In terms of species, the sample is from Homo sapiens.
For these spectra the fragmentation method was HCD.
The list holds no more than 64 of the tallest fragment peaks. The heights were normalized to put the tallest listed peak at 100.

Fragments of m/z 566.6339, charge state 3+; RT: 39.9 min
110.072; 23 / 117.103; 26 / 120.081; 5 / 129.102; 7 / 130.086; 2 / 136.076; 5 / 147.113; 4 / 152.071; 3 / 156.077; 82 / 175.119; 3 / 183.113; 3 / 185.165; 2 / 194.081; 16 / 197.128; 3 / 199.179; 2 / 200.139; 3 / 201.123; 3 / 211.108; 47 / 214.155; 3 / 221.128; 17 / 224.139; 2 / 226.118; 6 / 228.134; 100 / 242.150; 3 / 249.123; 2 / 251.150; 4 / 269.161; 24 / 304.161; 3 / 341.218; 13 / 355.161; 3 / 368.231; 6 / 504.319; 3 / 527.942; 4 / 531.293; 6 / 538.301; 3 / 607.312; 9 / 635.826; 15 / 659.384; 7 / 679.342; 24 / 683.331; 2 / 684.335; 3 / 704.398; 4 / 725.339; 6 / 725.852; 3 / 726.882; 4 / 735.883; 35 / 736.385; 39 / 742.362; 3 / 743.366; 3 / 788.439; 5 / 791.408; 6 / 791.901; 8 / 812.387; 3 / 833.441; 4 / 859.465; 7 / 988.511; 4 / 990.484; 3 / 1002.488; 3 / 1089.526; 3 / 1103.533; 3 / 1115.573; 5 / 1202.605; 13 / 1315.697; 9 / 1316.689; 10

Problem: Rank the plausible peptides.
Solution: VQLSGPQEAEKYVLH [0.99]

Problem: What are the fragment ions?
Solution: b2+ = 228.134; y1+ = 156.077; b2-NH3+ = 211.108; y13++ iso1 = 736.385; y13++ = 735.883; y2+ = 269.161; y12++ = 679.342; H immonium = 110.072; y11++ = 635.826; b3+ = 341.218; y10++ = 607.312; y5+ = 659.384; y7+ = 859.465; internal PQ = 226.118; y3+ = 368.231; y4+ = 531.293; Y immonium = 136.076; y13-H2O++ = 726.882; y2-H2O+ = 251.150; y8+ = 988.511; a2+ = 200.139; internal PQE = 355.161; internal KYVL = 504.319; internal QL = 242.150; internal QL-CO = 214.155; internal LS = 201.123; internal LS-H2O = 183.113

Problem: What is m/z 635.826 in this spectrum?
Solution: You are looking at y11++ at m/z 635.826, which corresponds to the last 11 residues (GPQEAEKYVLH), charge 2+.

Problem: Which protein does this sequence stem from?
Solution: COP9 signalosome complex subunit 3 (COPS3, Q9UNS2), residues 326 to 340.

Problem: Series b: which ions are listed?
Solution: b2 and b3.

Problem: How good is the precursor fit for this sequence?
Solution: The error is +0.8 ppm relative to the theoretical m/z of 566.6334.